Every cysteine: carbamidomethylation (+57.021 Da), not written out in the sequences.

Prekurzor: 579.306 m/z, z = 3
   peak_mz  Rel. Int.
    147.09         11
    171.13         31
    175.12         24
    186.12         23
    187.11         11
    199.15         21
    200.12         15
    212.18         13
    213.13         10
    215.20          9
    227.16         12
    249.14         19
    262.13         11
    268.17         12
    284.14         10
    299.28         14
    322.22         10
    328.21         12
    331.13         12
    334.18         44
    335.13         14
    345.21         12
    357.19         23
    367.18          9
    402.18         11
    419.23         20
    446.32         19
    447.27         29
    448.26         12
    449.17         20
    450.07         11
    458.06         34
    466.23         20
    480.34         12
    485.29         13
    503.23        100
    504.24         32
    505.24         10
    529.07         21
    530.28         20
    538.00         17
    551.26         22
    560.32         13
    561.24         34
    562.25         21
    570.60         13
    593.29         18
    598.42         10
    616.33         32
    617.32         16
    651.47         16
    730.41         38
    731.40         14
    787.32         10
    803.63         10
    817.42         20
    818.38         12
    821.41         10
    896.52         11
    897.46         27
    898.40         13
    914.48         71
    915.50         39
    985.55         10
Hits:
- LGYILTCPSN[Deamidated]LGTGLR - good, 85%
Mods: deamidation on N10
Elemental formula: C76H126N20O24S
Monoisotopic mass: 1734.8975 Da
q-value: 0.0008
Explained peaks:
b2 171.13
y1 175.12
y3-NH3 328.21
b3 334.18
y3 345.21
a4 419.23
y4 446.32
b4 447.27
b4 M+1 448.26
y9^2 458.06
y5-H2O 485.29
y5 or b9^2 503.23
b5 560.32
b10^2 561.24
y6-H2O 598.42
y6 616.33
y7 731.40
b7 821.41

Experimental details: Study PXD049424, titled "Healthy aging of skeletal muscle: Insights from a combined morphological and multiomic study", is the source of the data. Species sampled: Homo sapiens. Conditions of this sample: material: skeletal muscle biopsy; clinical group: healthy (no neuromuscular disorder); extract: whole tissue protein lysate, tryptic digest. Proteins were proteolysed with trypsin. Spectra from Orbitrap Fusion Lumos, fragmentation method HCD. Fragment tolerance: 0.5 m/z.